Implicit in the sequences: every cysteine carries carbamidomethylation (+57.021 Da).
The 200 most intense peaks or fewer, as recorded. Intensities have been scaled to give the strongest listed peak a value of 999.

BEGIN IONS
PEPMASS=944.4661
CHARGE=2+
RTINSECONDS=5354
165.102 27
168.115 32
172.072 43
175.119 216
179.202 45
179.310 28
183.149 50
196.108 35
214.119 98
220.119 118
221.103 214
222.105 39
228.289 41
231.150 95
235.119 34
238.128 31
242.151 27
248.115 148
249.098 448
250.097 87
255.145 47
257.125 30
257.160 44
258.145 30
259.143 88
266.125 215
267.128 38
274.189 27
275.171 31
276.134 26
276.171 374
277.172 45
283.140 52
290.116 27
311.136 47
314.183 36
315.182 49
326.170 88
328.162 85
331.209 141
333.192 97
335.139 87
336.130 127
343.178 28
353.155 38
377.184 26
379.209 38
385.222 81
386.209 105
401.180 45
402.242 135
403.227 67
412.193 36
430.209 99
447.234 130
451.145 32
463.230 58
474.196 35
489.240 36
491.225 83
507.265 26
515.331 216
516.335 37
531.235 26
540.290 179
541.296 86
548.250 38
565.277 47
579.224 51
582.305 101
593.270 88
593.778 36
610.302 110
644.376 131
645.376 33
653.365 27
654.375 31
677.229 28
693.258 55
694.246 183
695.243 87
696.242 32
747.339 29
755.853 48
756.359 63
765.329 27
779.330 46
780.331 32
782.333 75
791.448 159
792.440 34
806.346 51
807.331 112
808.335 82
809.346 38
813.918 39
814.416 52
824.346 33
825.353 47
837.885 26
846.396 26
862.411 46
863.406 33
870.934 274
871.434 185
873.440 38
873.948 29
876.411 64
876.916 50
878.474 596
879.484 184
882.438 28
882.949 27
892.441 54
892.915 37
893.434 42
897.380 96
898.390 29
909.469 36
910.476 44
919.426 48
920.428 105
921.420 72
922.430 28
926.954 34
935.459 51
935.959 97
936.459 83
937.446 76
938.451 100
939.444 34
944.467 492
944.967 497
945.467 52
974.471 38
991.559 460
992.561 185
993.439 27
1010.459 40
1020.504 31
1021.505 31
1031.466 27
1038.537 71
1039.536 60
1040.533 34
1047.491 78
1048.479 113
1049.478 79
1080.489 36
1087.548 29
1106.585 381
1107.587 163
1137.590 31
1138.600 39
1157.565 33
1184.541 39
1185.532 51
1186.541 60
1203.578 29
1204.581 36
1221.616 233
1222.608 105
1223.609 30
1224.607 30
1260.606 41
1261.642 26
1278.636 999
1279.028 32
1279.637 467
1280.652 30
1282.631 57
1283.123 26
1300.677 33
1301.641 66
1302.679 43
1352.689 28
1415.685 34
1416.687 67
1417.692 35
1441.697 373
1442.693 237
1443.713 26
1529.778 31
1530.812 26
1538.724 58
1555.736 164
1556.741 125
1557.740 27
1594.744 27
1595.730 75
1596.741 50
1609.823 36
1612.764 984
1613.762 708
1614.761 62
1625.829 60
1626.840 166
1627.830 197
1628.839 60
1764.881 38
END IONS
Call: FKGNYGDDISFELAGVR (99%)
Mods: none
Elemental formula: C85H126N22O27
Share of listed intensity explained: 58%
Backbone bonds with an ion: 16 of 16
Observed mass: 1886.918 Da
Stretches of unproven order: none
Identified fragments: 172.07 is internal-GN | 175.12 is y(1) | 242.15 is internal-LAG | 257.16 is y(2)-NH3 | 259.14 is b(2)-NH3 | 274.19 is y(2) | 276.17 is b(2) | 277.17 is b(2) isotope | 314.18 is y(3)-NH3 | 315.18 is b(3)-H2O | 331.21 is y(3) | 333.19 is b(3) | 385.22 is y(4)-NH3 | 402.24 is y(4) | 430.21 is b(4)-NH3 | 447.23 is b(4) | 451.15 is internal-YGDD | 463.23 is internal-KGNY | 515.33 is y(5) | 516.34 is y(5) isotope | 582.31 is a(5) | 593.27 is b(5)-NH3 | 610.30 is b(5) | 644.38 is y(6) | 645.38 is y(6) isotope | 791.45 is y(7) | 862.41 is y(16)-NH3++ | 870.93 is y(16)++ | 871.43 is y(16)++ isotope | 878.47 is y(8) | 879.48 is y(8) isotope | 897.38 is b(8) | 898.39 is b(8) isotope | 935.46 is parent-H2O++ | 935.96 is parent-NH3++ | 936.46 is parent-NH3++ isotope | 944.47 is parent++ | 944.97 is parent++ isotope | 945.47 is parent++ 2nd isotope | 991.56 is y(9) | 992.56 is y(9) isotope | 993.44 is b(9)-NH3 | 1010.46 is b(9) | 1106.59 is y(10) | 1107.59 is y(10) isotope | 1204.58 is y(11)-NH3 | 1221.62 is y(11) | 1278.64 is y(12) | 1279.64 is y(12) isotope | 1441.70 is y(13) | 1442.69 is y(13) isotope | 1538.72 is y(14)-NH3 | 1555.74 is y(14) | 1556.74 is y(14) isotope | 1557.74 is y(14) 2nd isotope | 1594.74 is y(15)-H2O | 1595.73 is y(15)-NH3 | 1596.74 is y(15)-NH3 isotope | 1612.76 is y(15) | 1613.76 is y(15) isotope | 1614.76 is y(15) 2nd isotope
Probably mixed in: QHSQDDIIQHPLDYVEQQIHQQK (3+), giving 266.13 is b(2) | 275.17 is y(2) | 353.16 is b(3) | 540.29 is y(4) | 1038.54 is y(8) | 1415.69 is y(11) | 1625.83 is y(13)

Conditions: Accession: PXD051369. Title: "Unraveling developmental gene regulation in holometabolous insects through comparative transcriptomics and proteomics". The specimen is from Bombyx mori. Recorded for this sample: material: whole animal; time: egg, freshly laid (white); stage: egg. Proteins were digested with trypsin. Mass spectrometer: Orbitrap Exploris 480. Fragmentation method: HCD.